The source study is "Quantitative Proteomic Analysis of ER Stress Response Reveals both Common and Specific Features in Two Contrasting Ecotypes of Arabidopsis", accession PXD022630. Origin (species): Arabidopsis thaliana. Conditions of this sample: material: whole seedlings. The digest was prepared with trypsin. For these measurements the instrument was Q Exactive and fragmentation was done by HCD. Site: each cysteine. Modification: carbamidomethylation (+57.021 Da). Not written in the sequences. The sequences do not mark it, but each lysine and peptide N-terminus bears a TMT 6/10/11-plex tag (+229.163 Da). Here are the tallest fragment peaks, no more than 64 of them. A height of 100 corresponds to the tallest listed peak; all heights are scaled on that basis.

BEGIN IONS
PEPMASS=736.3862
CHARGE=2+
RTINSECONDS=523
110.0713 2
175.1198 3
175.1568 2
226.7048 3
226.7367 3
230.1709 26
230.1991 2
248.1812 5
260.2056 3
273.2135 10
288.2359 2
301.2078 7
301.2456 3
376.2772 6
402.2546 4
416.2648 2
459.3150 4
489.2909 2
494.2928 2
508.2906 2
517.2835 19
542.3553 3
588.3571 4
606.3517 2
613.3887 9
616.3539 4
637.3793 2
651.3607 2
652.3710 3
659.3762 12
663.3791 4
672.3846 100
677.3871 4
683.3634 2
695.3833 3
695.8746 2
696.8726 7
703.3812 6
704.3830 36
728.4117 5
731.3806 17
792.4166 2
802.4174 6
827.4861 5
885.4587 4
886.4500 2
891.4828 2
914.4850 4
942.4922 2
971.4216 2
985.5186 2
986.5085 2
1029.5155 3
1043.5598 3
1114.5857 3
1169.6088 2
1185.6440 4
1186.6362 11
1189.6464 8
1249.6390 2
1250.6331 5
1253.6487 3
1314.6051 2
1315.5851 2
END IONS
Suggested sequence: ATDVDAM[Oxidation]M[Oxidation]K (confidence 0.99)
Chemical formula: C55[13C]8H108N12[15N]2O21S2 | Share of listed intensity explained: 40% | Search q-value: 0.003 | Precursor neutral mass: 1470.758 Da | Residues the ladder does not order: none
Annotated peaks: 704.38 -> p-CH4SO++, 230.17 -> intact tag, 517.28 -> b3+, 731.38 -> b5+, 273.21 -> a1+, 301.21 -> b1+, 376.28 -> y1+, 703.38 -> a5+, 802.42 -> b6+, 677.39 -> y4-CH4SO+, 885.46 -> b7-CH4SO+, 616.35 -> b4+, 588.36 -> a4+, 402.25 -> b2+, 459.32 -> y2-CH4SO+, 891.48 -> y6-CH4SO+, 792.42 -> y5-CH4SO+, 886.45 -> b7-CH4SO+ 13C, 606.35 -> y3-CH4SO+, 489.29 -> a3+